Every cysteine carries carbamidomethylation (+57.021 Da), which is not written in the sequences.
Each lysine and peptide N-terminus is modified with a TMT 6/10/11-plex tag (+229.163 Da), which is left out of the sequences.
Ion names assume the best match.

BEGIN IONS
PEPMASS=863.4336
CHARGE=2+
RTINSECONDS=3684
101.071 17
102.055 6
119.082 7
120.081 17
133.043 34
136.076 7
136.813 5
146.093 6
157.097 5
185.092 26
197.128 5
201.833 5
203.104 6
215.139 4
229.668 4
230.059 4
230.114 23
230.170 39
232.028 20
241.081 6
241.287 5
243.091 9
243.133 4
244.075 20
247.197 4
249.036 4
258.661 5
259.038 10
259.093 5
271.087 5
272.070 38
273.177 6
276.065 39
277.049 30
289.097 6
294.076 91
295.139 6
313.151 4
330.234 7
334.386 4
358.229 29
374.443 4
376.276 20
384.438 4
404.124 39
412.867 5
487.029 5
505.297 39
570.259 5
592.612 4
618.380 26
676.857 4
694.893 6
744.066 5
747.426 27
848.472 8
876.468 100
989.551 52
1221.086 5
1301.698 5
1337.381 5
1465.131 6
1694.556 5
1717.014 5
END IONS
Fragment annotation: b5 876.468; y2 294.076; b6 989.551; tag ion 230.170; y2-H2O 276.065; y3-H2O 404.124; b2 505.297; imm C(cam) 133.043; b1 358.229; b4 747.426; b3 618.380; internal TT-H2O 185.092; internal TQ 230.114; imm F 120.081; imm Q 101.071; a5 848.472; a1 330.234; internal QC 289.097; internal TT 203.104; imm E 102.055; internal EE-H2O 241.081; internal LT-H2O 197.128; internal EE 259.093; internal LE 243.133; internal LT 215.139
Leading candidate: QFLEELLTTQCD
P(correct): 99%
Modified residues: only the fixed ones | Theoretical neutral mass: 1724.8494 Da | Mass error: +1.9 ppm | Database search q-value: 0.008 | Measured neutral mass: 1724.853 Da | Peptide ends: one end was not made by the enzyme

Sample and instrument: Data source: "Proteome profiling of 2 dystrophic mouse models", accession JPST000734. Origin (species): Mus musculus. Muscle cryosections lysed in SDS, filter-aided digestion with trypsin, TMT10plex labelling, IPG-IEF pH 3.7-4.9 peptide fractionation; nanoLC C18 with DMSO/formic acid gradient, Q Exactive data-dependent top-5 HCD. Experimental condition: strain: C57BL/6 background; material: tibialis anterior muscle; health: mixed: healthy and Duchenne muscular dystrophy models; time: 16 weeks of age; multiplexed genotypes: wild type, mdx, mdx52 (3 mice each); fraction: IEF fraction 26. Proteins were subjected to digestion with trypsin. Fragmentation: HCD; instrument: Q Exactive.